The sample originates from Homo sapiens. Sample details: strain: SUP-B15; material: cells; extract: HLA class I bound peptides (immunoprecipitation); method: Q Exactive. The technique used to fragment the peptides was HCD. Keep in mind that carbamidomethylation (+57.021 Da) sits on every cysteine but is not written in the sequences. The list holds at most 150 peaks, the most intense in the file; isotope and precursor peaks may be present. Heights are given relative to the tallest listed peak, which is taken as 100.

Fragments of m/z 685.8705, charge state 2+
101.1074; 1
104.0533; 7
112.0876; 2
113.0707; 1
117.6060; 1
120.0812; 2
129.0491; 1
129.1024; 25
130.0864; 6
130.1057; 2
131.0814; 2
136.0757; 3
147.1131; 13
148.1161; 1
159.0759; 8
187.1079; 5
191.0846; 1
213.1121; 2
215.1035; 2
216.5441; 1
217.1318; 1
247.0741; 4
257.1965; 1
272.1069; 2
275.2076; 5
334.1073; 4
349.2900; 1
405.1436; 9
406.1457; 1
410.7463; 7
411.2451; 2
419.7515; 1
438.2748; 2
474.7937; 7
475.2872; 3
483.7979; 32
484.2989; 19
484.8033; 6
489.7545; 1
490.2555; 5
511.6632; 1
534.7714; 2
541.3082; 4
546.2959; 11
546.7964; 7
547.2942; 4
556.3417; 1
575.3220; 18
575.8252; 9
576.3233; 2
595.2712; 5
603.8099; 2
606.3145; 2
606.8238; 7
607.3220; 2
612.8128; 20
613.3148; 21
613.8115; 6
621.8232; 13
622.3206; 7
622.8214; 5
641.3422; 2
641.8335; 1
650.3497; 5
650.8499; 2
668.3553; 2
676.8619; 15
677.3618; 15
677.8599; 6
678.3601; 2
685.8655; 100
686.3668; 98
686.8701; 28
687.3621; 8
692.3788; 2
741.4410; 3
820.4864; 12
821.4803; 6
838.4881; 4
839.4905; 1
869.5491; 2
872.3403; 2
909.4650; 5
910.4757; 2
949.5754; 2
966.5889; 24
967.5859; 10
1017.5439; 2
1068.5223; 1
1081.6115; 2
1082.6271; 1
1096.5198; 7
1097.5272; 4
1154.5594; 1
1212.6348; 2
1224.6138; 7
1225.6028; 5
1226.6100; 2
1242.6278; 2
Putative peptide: ASMDPKRFYKK (99%)
Monoisotopic mass: 1369.7176 Da | Mass error: +6.4 ppm | Explained intensity: 77% | Species: Homo sapiens | Measured neutral mass: 1369.726 Da
Fragment matches: 147.1131 y1, 275.2076 y2, 438.2748 y3, 741.4410 y5, 869.5491 y6, 966.5889 y7, 483.7979 y7^2, 1081.6115 y8, 541.3082 y8^2, 1212.6348 y9, 606.8238 y9^2, 650.3497 y10^2, 159.0759 b2, 405.1436 b4, 1096.5198 b9, 1224.6138 b10, 612.8128 b10^2, 129.1024 y1-H2O, 130.0864 y1-NH3, 257.1965 y2-H2O, 949.5754 y7-NH3, 475.2872 y7-NH3^2, 641.3422 y10-H2O^2, 641.8335 y10-NH3^2, 272.1069 b3-H2O, 603.8099 b10-H2O^2, 131.0814 a2, 1068.5223 a9, 676.8619 parent-H2O^2, 677.3618 parent-NH3^2, 685.8655 parent^2, 247.0741 internal MD, 334.1073 internal SMD, 820.4864 internal PKRFYK, 101.1074 imm(K), 104.0533 imm(M), 112.0876 imm(R-NH3), 120.0812 imm(F), 136.0757 imm(Y), 130.1057 y1-H2O iso1, 148.1161 y1 iso1, 406.1457 b4 iso1, 484.2989 y7^2 iso1, 484.8033 y7^2 iso2, 607.3220 y9^2 iso1, 613.3148 b10^2 iso1, 613.8115 b10^2 iso2, 650.8499 y10^2 iso1, 677.8599 parent-NH3^2 iso1, 678.3601 parent-NH3^2 iso2, 686.3668 parent^2 iso1, 686.8701 parent^2 iso2, 967.5859 y7 iso1, 1097.5272 b9 iso1